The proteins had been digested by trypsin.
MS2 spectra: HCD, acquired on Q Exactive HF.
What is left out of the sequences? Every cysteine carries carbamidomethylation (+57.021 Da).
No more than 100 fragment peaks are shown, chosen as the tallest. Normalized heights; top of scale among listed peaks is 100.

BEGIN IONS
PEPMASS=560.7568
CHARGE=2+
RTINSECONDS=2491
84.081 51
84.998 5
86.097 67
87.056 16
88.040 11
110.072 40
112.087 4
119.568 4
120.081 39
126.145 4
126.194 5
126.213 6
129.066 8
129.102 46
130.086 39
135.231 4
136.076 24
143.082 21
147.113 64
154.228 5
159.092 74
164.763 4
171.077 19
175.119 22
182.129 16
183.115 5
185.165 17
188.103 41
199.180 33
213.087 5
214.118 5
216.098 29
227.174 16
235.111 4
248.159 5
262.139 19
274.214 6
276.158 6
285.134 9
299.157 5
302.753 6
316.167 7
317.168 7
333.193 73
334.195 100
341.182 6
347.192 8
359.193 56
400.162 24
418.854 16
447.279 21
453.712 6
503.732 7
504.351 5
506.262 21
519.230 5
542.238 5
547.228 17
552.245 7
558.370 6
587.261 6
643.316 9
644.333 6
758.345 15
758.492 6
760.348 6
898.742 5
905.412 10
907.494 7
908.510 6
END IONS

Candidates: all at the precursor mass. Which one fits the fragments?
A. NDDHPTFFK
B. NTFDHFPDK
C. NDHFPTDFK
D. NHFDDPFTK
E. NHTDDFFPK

NTFDHFPDK, option B.

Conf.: 99%
Interpreted peaks: 147.11 y1, 262.14 y2, 359.19 y3, 506.26 y4, 643.32 y5, 758.35 y6, 905.41 y7, 503.73 y8 2+, 216.10 b2, 129.10 y1-H2O, 130.09 y1-NH3, 341.18 y3-H2O, 87.06 a1, 188.10 a2, 552.25 parent-NH3 2+, 400.16 internal FDH, 547.23 internal FDHF, 84.08 imm. K-NH3, 88.04 imm. D, 110.07 imm. H, 120.08 imm. F